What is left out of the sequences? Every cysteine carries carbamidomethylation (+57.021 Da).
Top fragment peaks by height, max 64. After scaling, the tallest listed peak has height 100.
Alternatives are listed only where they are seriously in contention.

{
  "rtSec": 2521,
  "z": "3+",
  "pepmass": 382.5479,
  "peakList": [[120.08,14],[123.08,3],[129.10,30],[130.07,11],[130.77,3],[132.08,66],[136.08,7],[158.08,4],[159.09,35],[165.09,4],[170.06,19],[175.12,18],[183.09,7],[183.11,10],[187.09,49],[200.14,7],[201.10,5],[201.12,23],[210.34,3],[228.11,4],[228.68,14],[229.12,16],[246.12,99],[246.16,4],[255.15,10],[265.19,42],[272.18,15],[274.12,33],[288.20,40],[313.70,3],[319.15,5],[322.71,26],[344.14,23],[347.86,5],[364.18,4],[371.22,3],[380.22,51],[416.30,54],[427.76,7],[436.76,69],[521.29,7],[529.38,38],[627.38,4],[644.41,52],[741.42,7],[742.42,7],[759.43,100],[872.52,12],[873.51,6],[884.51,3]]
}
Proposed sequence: SWLDDLKLR (50%); SWIDDLKIR (50%)
Annotation (top candidate):
* 759.43 = y6
* 246.12 = a2
* 436.76 = y7 2+
* 416.30 = y3
* 644.41 = y5
* 380.22 = y6 2+
* 265.19 = y4 2+
* 288.20 = y2
* 529.38 = y4
* 159.09 = W immonium
* 274.12 = b2
* 322.71 = y5 2+
* 201.12 = LD-CO internal
* 344.14 = LDD internal
* 175.12 = y1
* 229.12 = LD internal
* 872.52 = y7
* 200.14 = y3-NH3 2+
* 427.76 = y7-H2O 2+
* 741.42 = y6-H2O
* 521.29 = y8-NH3 2+
* 627.38 = y5-NH3
* 371.22 = y6-H2O 2+
* 313.70 = y5-H2O 2+

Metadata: Digestion protease: trypsin. Fragmentation was carried out by HCD, with Q Exactive HF as the instrument.